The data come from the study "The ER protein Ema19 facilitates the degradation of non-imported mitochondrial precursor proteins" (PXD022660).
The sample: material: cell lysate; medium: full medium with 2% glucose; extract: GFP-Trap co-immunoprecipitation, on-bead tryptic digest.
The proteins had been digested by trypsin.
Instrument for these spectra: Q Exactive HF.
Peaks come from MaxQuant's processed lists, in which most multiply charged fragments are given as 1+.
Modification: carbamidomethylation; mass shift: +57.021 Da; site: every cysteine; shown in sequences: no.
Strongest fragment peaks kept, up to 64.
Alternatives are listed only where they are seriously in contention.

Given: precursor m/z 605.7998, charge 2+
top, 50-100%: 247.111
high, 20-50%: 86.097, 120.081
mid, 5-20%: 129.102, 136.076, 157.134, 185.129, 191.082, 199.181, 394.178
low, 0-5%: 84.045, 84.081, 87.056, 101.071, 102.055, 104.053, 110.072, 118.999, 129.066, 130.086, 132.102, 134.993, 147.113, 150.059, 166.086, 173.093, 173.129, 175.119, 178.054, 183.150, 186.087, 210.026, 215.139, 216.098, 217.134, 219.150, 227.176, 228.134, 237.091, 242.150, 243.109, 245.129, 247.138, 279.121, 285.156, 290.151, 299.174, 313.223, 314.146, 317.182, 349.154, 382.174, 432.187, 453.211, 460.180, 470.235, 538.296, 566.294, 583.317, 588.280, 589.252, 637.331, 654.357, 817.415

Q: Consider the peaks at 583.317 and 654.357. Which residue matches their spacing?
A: The observed gap, 71.040, agrees with the residue mass of alanine (A), 71.037.

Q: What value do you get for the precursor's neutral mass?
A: The m/z less the proton mass (1.00728), all multiplied by 2, is 1209.585 Da.

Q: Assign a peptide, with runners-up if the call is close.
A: AIGVQNAYFPM
Match probability: 99%
Close rivals: none found

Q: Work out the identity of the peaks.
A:
84.05	imm(Q-NH3)
86.10	imm(L/I)
87.06	imm(N)
101.07	imm(Q)
104.05	imm(M)
120.08	imm(F)
136.08	imm(Y)
150.06	y1
157.13	a2
185.13	b2
186.09	NA internal
217.13	FP-CO internal
228.13	VQ internal
242.15	b3
243.11	QN internal
245.13	FP internal
247.11	y2
285.16	GVQ internal
314.15	QNA internal
382.17	AYF internal
394.18	y3
566.29	b6-NH3
583.32	b6
637.33	b7-NH3
654.36	b7
817.42	b8

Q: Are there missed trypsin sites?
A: It has none.